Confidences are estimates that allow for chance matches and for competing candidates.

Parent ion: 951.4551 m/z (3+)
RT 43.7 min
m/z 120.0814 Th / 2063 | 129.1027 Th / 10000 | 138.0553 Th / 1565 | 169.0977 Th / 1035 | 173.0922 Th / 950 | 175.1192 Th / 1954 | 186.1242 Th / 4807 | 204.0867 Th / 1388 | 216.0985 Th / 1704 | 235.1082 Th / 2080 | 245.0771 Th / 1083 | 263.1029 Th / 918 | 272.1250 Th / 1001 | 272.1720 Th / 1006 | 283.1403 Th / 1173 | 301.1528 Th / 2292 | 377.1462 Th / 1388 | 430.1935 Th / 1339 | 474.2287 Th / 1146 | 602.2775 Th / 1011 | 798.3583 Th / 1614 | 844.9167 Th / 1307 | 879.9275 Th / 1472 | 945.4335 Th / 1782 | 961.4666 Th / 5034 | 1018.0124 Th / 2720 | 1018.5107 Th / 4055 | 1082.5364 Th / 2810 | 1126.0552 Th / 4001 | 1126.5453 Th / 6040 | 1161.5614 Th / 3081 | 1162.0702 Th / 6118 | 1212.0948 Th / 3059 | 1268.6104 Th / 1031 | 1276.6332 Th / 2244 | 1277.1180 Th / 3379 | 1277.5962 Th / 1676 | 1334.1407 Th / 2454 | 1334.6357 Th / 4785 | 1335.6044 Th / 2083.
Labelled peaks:
| m/z | ion |
|---|---|
| 175.1192 | y1 |
| 474.2287 | y8++ |
| 879.9275 | y15++ |
| 961.4666 | y16++ |
| 1018.0124 | y17++ |
| 1082.5364 | y18++ |
| 1126.0552 | y19++ |
| 1161.5614 | y20++ |
| 1212.0948 | y21++ |
| 1276.6332 | y22++ |
| 1334.1407 | y23++ |
| 186.1242 | b2 |
| 301.1528 | b3 |
| 430.1935 | b4 |
| 602.2775 | b6 |
| 169.0977 | b2-NH3 |
| 283.1403 | b3-H2O |
| 173.0922 | int. TA |
| 235.1082 | int. YA |
| 245.0771 | int. DE |
| 1018.5107 | y17++ isotope |
| 1162.0702 | y20++ isotope |
| 1334.6357 | y23++ isotope |
Sequence: GKDETASEIYALQEQLEAREEESAR
Match probability: 0.90
Precursor error: -1.3 ppm
Share of listed intensity explained: 60%
Backbone bonds with an ion: 11 of 24
Protein match: Leucine-rich repeat-containing protein DDB_G0290503 isoform X1 (LOC106569441, A0ABM3CUI0)
Position in protein: 1370-1394
Measured neutral mass: 2851.343 Da
Stretches of unproven order: G1-K2, A11-E17, A18-A24

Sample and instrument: organism=Salmo salar. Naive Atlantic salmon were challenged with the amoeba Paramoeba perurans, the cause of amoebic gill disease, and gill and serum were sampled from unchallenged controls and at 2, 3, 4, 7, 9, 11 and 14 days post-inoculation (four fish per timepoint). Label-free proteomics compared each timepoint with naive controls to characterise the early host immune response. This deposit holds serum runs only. The sample: material: blood serum. Protease used: trypsin. Fragmentation: HCD; instrument: Q Exactive.